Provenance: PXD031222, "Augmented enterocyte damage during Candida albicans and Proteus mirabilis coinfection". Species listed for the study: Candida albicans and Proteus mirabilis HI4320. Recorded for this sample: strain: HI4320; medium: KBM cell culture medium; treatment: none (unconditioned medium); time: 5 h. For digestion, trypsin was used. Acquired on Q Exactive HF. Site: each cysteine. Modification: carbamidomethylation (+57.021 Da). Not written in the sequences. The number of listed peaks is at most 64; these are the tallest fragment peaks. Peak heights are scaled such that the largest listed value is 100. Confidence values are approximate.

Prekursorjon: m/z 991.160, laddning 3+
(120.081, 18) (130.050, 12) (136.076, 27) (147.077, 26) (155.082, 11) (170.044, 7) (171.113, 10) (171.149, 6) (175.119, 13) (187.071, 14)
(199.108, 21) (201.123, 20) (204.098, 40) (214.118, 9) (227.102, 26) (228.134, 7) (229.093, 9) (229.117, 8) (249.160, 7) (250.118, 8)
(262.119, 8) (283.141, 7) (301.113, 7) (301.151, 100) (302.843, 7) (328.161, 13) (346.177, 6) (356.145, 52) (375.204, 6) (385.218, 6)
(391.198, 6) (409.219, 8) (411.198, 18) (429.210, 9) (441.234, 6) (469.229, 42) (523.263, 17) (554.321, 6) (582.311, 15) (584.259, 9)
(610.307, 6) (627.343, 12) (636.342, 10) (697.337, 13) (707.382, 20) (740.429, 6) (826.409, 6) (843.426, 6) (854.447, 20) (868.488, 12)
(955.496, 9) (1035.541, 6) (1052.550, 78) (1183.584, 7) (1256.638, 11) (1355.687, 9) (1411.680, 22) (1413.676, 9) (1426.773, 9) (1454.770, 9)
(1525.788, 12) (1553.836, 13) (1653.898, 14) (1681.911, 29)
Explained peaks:
ion	m/z
F immonium	120.081
Y immonium	136.076
y1	175.119
a2	201.123
internal-LGG	228.134
internal-GGN	229.093
b2	229.117
internal-NVN	328.161
internal-PTF	346.177
internal-PEE	356.145
internal-IFN	375.204
internal-NYL	391.198
y3	409.219
internal-LPEE	469.229
y4	523.263
internal-PEELI	582.311
b5	584.259
y5	636.342
b6	697.337
y6	707.382
y7	854.447
y8	955.496
y9-17	1035.541
y9	1052.550
y10	1183.584
y13	1411.680
Putative IDs: {"DLPEELIFNVNYLGGNMPTFALNFSR": "firm"}
Mods: none
Molecular formula: C136H203N33O40S
Theoretical neutral mass: 2970.4586 Da
Backbone bonds with an ion: 13 of 25
Taxon: Proteus mirabilis
Observed mass: 2970.458 Da
Order not shown by the fragments: D1-L2, P3-E5, I7-L13, G14-N16, F24-S25